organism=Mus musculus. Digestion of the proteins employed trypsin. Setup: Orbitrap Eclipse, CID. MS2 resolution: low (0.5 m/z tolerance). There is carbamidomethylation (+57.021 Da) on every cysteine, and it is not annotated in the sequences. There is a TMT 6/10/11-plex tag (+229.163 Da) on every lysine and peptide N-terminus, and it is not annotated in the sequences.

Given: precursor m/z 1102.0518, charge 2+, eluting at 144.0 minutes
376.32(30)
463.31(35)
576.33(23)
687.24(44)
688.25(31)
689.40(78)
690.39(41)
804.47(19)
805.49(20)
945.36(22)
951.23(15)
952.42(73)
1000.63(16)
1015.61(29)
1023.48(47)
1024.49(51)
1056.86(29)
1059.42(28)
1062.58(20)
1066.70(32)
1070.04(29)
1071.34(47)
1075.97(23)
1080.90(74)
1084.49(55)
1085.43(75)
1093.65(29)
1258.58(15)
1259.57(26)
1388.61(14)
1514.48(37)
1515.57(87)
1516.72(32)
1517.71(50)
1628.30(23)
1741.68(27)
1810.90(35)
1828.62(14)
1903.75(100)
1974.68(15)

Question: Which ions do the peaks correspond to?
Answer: 376.32 y1+ | 463.31 y2+ | 576.33 y3+ | 687.24 b5+ | 689.40 y4+ | 690.39 y4+ iso1 | 804.47 y5+ | 945.36 b7+ | 951.23 y6+ | 952.42 y14++ | 1258.58 y8+ | 1514.48 b11+ | 1516.72 y10+

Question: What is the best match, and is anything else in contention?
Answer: APSSDEECFFDLLSK (high)

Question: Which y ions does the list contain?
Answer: y1, y2, y3, y4, y5, y6, y8, y10 and y14.